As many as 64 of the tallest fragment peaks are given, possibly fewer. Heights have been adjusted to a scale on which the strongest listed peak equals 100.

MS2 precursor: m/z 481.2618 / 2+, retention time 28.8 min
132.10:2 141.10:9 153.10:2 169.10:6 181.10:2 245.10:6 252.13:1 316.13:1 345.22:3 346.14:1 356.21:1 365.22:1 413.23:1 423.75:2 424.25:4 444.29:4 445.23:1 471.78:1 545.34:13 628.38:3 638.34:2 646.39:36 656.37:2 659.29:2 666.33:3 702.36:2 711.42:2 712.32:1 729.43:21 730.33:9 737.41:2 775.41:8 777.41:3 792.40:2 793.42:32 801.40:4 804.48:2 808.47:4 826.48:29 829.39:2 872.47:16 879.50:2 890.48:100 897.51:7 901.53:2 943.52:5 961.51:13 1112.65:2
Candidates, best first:
1. APM(+15.99)TTVRGL - 0.99
Elemental formula: C40H72N12O13S | Monoisotopic mass: 960.5063 Da | Precursor error: +2.9 ppm | Share of listed intensity explained: 81% | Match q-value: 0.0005
Peak assignments: 132.10 -> y1; 141.10 -> a2; 169.10 -> b2; 245.10 -> internal PM(+15.99); 252.13 -> b3-CH4SO; 316.13 -> b3; 345.22 -> y3; 346.14 -> internal PM(+15.99)T; 444.29 -> y4; 545.34 -> y5; 628.38 -> y6-H2O; 646.39 -> y6; 702.36 -> internal PM(+15.99)TTVR; 729.43 -> y7-CH4SO; 775.41 -> y7-H2O; 793.42 -> y7; 826.48 -> y8-CH4SO; 872.47 -> y8-H2O; 890.48 -> y8; 961.51 -> parent

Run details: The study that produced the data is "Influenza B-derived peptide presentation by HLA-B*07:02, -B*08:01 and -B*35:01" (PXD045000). The biological source of the sample is Homo sapiens. Take into account that no protease digestion was applied to these peptides. Data acquired on Q Exactive.